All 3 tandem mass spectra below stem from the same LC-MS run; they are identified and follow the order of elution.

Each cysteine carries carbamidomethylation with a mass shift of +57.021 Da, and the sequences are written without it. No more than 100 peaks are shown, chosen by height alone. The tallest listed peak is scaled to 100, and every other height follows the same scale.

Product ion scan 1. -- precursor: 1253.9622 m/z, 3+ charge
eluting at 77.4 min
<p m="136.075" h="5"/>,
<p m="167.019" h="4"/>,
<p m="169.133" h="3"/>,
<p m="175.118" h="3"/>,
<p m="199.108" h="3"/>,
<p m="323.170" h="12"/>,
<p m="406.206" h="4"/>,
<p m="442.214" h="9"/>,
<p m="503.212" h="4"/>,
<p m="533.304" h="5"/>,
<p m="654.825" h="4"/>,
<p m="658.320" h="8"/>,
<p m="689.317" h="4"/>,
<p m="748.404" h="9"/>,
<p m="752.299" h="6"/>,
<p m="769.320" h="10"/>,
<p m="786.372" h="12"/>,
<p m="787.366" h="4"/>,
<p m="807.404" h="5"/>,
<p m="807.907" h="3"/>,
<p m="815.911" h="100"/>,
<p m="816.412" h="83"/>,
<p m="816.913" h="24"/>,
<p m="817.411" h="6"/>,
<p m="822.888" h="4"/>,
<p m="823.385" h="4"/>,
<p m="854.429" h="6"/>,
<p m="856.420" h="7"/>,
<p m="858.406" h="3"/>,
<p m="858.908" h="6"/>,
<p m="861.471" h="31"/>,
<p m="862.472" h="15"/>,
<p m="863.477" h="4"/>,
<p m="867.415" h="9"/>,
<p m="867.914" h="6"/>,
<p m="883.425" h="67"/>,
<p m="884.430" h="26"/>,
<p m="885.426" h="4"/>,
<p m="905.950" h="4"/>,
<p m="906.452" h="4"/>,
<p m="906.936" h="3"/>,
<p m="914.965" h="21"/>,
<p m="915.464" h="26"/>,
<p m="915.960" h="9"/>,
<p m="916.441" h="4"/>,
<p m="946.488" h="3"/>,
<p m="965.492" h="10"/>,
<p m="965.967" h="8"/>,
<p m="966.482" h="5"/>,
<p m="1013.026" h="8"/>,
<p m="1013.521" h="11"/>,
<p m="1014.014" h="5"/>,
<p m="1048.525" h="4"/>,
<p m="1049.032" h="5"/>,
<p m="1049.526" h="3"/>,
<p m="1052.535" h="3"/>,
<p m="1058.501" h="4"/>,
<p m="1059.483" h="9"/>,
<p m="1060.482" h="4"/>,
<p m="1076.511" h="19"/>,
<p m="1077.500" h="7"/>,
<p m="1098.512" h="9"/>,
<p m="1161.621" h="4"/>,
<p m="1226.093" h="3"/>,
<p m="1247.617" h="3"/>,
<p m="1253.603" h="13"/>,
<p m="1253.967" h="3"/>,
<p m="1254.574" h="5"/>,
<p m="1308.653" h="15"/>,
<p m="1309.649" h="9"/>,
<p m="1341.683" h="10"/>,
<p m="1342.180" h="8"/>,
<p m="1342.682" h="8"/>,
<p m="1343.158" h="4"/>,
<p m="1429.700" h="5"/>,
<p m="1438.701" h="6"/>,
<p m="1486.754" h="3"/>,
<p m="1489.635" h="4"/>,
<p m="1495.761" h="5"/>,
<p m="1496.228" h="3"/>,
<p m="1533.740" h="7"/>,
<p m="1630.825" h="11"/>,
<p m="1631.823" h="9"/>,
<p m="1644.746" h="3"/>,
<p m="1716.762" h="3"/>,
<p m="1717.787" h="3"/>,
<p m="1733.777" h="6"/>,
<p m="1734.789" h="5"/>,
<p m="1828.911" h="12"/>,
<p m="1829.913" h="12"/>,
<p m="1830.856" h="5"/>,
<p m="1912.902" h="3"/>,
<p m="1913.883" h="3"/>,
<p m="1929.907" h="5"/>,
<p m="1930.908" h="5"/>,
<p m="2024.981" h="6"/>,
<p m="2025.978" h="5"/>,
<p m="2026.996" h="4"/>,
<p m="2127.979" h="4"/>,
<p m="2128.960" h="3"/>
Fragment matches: 175.12 [y1 +R], 689.32 [y6], 786.37 [y7 +P], 883.43 [y8 +P], 442.21 [y8^2], 1098.51 [y10 +SQ], 1308.65 [y12 +PI], 654.83 [y12^2], 1533.74 [y14 +PQ], 1630.83 [y15 +P], 815.91 [y15^2], 1828.91 [y17 +PT], 914.97 [y17^2], 1013.03 [y19^2 +PV], 1048.53 [y20^2 +A], 1341.68 [y25^2], 769.32 [b7], 1076.51 [b10 +PPL], 867.42 [b16^2], 1830.86 [b17 +P], 1929.91 [b18 +V], 965.49 [b18^2], 1486.75 [b28^2], 807.40 [y15-NH3^2], 905.95 [y17-H2O^2], 752.30 [b7-NH3], 1058.50 [b10-H2O], 1059.48 [b10-NH3], 1644.75 [b15-H2O], 822.89 [b15-H2O^2], 1716.76 [b16-NH3], 858.41 [b16-H2O^2], 858.91 [b16-NH3^2], 906.94 [b17-H2O^2], 1912.90 [b18-NH3], 1429.70 [b27-NH3^2], 1247.62 [parent-NH3^3], 199.11 [internal TP], 323.17 [internal PPQ], 406.21 [internal PPPN], 533.30 [internal PLPPQ], 658.32 [internal PPQTYA], 136.08 [Y immonium], 807.91 [y15-NH3^2 isotope], 816.41 [y15^2 isotope], 816.91 [y15^2 2nd isotope], 817.41 [y15^2 3rd isotope], 823.39 [b15-H2O^2 isotope], 867.91 [b16^2 isotope], 884.43 [y8 isotope], 885.43 [y8 2nd isotope], 906.45 [y17-H2O^2 isotope], 915.46 [y17^2 isotope], 915.96 [y17^2 2nd isotope], 1013.52 [y19^2 isotope], 1014.01 [y19^2 2nd isotope], 1049.03 [y20^2 isotope], 1049.53 [y20^2 2nd isotope], 1060.48 [b10-NH3 isotope], 1309.65 [y12 isotope], 1342.18 [y25^2 isotope], 1342.68 [y25^2 2nd isotope], 1631.82 [y15 isotope], 1829.91 [y17 isotope], 1930.91 [b18 isotope]
Peptide call: QSNNSHTPPLPPQTYAPVPTPPQPISQPPPNESSR picked at isotope +2
Assignment confidence: probable, 85%
Alternatives: QSNNSHTPPLPPQ(deam)TYAPVPTPPQPISQPPPNESSR picked at isotope +1 (unlikely, 15%)

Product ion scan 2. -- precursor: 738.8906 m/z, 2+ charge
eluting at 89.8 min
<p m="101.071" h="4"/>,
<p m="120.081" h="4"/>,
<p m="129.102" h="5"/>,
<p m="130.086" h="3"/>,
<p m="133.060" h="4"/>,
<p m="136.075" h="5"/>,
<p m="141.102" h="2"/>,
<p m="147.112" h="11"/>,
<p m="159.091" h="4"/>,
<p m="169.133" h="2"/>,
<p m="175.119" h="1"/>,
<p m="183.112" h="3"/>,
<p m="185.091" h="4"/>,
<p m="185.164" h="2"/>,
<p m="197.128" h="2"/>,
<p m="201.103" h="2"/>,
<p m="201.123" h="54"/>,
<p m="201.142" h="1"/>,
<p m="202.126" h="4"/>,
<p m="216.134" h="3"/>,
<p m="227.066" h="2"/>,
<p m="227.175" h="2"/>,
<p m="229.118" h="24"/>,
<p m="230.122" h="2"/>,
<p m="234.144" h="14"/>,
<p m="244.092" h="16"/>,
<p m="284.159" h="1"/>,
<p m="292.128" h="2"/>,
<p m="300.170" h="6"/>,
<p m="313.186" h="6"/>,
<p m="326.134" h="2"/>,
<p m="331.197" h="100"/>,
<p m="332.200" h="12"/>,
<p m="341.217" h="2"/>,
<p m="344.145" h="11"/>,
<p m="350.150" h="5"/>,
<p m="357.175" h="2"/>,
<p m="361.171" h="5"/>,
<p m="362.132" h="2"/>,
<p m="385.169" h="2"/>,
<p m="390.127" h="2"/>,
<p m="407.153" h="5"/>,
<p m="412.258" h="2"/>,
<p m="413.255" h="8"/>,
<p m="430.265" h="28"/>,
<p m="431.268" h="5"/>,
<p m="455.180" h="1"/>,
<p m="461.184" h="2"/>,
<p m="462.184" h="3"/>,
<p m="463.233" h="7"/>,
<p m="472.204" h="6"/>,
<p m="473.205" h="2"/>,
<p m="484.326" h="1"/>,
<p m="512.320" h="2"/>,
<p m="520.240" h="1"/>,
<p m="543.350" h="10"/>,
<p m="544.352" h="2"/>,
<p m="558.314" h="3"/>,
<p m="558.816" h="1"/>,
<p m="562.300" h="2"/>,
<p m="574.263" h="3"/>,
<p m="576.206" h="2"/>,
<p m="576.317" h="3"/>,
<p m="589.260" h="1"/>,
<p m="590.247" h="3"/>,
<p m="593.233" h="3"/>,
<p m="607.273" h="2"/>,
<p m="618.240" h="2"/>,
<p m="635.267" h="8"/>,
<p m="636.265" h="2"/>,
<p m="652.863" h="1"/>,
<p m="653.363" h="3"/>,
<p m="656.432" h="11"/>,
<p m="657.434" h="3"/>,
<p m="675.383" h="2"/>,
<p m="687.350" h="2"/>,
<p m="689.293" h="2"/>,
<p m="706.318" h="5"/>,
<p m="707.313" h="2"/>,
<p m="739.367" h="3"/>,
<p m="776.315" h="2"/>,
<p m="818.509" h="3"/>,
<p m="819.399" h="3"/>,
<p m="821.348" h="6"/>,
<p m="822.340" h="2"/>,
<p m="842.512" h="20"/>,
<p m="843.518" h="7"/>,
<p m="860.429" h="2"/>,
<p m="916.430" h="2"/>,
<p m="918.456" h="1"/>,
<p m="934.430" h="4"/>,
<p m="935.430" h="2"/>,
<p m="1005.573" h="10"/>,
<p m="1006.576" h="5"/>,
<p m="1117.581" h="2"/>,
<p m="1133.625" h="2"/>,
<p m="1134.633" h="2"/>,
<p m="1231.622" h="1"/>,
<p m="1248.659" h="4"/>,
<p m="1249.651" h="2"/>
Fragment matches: 147.11 [y1 +K], 234.14 [y2 +S], 331.20 [y3 +P], 430.27 [y4 +V], 543.35 [y5 +I], 656.43 [y6 +I], 842.51 [y7 +W], 1005.57 [y8 +Y], 1133.63 [y9 +Q], 1248.66 [y10 +N(deam)], 229.12 [b2 +DL], 344.15 [b3 +N(deam)], 472.20 [b4 +Q], 635.27 [b5 +Y], 821.35 [b6 +W], 934.43 [b7 +I], 129.10 [y1-H2O], 130.09 [y1-NH3], 216.13 [y2-H2O], 313.19 [y3-H2O], 412.26 [y4-H2O], 558.31 [y9-H2O^2], 1231.62 [y10-NH3], 326.13 [b3-H2O], 455.18 [b4-NH3], 618.24 [b5-NH3], 201.12 [a2], 607.27 [a5], 169.13 [internal VP-CO], 185.09 [internal PS], 197.13 [internal VP], 227.18 [internal II], 244.09 [internal N(deam)Q], 284.16 [internal VPS], 292.13 [internal QY], 300.17 [internal WI], 350.15 [internal YW], 357.18 [internal LN(deam)Q], 407.15 [internal N(deam)QY], 413.26 [internal WII], 463.23 [internal YWI], 512.32 [internal WIIV], 520.24 [internal LN(deam)QY], 576.32 [internal YWII], 593.23 [internal N(deam)QYW], 101.07 [Q immonium], 136.08 [Y immonium], 159.09 [W immonium], 202.13 [a2 isotope], 230.12 [b2 isotope], 332.20 [y3 isotope], 431.27 [y4 isotope], 473.21 [b4 isotope], 544.35 [y5 isotope], 558.82 [y9-H2O^2 isotope], 636.27 [b5 isotope], 657.43 [y6 isotope], 843.52 [y7 isotope], 935.43 [b7 isotope], 1006.58 [y8 isotope], 1134.63 [y9 isotope]
Peptide call: DLN(deam)QYWIIVPSK
Assignment confidence: confident, 99%

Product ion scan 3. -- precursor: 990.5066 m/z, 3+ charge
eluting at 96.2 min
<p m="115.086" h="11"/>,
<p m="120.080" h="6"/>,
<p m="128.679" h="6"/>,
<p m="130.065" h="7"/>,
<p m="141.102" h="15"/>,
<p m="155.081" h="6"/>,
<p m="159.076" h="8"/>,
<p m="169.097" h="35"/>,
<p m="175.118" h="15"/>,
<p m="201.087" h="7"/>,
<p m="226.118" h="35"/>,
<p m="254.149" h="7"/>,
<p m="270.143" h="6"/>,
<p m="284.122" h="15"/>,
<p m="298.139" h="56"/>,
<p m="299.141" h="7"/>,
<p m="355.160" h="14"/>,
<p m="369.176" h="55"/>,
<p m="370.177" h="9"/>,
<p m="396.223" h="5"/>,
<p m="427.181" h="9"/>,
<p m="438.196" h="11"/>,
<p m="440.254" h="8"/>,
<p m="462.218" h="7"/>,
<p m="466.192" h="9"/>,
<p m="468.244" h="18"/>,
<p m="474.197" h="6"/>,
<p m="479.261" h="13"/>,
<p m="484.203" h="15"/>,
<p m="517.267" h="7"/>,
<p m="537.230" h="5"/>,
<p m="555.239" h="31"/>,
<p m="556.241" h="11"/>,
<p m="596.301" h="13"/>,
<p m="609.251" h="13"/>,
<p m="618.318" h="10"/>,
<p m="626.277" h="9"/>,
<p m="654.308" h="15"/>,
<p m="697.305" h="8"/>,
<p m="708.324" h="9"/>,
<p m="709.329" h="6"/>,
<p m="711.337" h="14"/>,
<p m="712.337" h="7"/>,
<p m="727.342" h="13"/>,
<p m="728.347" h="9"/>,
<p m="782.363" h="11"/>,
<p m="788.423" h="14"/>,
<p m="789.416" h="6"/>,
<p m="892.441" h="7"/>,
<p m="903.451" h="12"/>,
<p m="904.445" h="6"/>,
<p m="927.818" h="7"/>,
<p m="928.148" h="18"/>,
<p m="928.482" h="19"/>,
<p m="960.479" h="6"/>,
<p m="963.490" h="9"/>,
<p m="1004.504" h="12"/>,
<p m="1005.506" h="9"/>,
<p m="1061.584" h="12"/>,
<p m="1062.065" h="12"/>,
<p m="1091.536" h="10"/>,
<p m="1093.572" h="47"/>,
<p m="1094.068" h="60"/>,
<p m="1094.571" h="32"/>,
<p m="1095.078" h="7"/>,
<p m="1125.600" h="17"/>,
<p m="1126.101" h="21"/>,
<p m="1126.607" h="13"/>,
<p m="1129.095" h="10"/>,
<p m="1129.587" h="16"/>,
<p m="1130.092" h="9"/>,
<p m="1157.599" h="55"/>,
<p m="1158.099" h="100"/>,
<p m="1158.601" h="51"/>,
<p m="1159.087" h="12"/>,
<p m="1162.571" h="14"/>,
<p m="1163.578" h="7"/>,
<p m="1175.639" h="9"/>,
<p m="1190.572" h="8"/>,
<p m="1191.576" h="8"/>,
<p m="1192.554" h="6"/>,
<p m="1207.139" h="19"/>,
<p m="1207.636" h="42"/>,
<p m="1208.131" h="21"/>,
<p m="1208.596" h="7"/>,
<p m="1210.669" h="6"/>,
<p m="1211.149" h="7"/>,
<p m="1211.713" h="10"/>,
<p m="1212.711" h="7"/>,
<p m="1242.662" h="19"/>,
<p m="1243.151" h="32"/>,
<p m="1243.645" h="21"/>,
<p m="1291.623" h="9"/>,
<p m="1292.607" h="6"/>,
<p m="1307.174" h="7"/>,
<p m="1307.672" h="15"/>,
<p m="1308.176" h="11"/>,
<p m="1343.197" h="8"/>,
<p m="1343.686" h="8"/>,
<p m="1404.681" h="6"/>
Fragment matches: 462.22 [y4], 609.25 [y5 +M(ox)], 708.32 [y6 +V], 892.44 [y8 +AL], 963.49 [y9 +A], 1091.54 [y11 +GA], 1162.57 [y12 +A], 1291.62 [y13 +E], 1404.68 [y14 +L], 1093.57 [y22^2], 1129.10 [y23^2 +A], 1157.60 [y24^2 +G], 1207.14 [y25^2 +V], 1242.66 [y26^2 +A], 1307.17 [y27^2 +E], 927.82 [y29^3 +PA], 284.12 [b3 +DAP], 355.16 [b4 +A], 484.20 [b5 +E], 555.24 [b6 +A], 654.31 [b7 +V], 711.34 [b8 +G], 782.36 [b9 +A], 903.45 [b19^2], 1125.60 [y24-CH4SO^2], 466.19 [b5-H2O], 537.23 [b6-H2O], 159.08 [a2], 226.12 [internal GAP], 298.14 [internal PAE], 369.18 [internal APAE], 468.24 [internal PAEAV], 299.14 [internal PAE isotope], 370.18 [internal APAE isotope], 556.24 [b6 isotope], 709.33 [y6 isotope], 712.34 [b8 isotope], 928.15 [y29^3 isotope], 928.48 [y29^3 2nd isotope], 1094.07 [y22^2 isotope], 1094.57 [y22^2 2nd isotope], 1095.08 [y22^2 3rd isotope], 1126.10 [y24-CH4SO^2 isotope], 1126.61 [y24-CH4SO^2 2nd isotope], 1129.59 [y23^2 isotope], 1130.09 [y23^2 2nd isotope], 1158.10 [y24^2 isotope], 1158.60 [y24^2 2nd isotope], 1163.58 [y12 isotope], 1207.64 [y25^2 isotope], 1208.13 [y25^2 2nd isotope], 1307.67 [y27^2 isotope], 1308.18 [y27^2 2nd isotope]
Peptide call: DAPAEAVGAPAVLSADKLEAGAAALVM(ox)EADK picked at isotope +2
Assignment confidence: confident, 99%

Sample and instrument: In terms of species, the sample is from Marchantia polymorpha. Conditions of this sample: run type: fraction series; material: thallus with rhizoids; pooled conditions: Tak-1, Tak-2, Mpfer-1, Mpmri-1; extract: strong cation exchange fractionation; fraction: SCX fraction 5. Digestion: trypsin. How were the spectra acquired? On Q Exactive Plus, using HCD.